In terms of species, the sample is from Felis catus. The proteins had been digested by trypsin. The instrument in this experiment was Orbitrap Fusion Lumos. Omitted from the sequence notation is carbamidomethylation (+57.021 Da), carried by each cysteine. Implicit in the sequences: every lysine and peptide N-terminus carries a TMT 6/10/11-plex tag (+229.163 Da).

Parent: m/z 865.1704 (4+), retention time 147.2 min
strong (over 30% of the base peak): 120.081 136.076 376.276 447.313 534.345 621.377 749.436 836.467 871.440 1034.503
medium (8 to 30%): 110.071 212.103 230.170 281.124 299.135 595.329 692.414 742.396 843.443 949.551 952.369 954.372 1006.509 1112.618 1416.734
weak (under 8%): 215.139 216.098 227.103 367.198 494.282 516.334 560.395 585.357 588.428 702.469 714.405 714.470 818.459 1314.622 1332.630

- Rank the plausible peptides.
  * YTTFEYPNSISFSCNTGFYLSGASSAK	0.99

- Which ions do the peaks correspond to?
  {"Imm-F": 120.081, "Imm-Y": 136.076, "PN internal": 212.103, "NT internal": 216.098, "tag ion": 230.170, "PNS-18 internal": 281.124, "PNS internal": 299.135, "y1": 376.276, "y2": 447.313, "b2": 494.282, "y3-18": 516.334, "y3": 534.345, "b3": 595.329, "y4": 621.377, "y5": 692.414, "a4": 714.405, "b4": 742.396, "y6": 749.436, "y7-18": 818.459, "y7": 836.467, "a5": 843.443, "b5": 871.440, "y8": 949.551, "a6": 1006.509, "b6": 1034.503, "y9": 1112.618, "b9-18": 1314.622, "b9": 1332.630}

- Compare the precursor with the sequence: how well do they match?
  Taking 865.1720 as the calculated m/z, the error equals -1.9 ppm.

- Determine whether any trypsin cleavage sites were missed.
  None.

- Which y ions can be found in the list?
  y1, y2, y3, y4, y5, y6, y7, y8 and y9.

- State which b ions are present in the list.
  b2, b3, b4, b5, b6 and b9.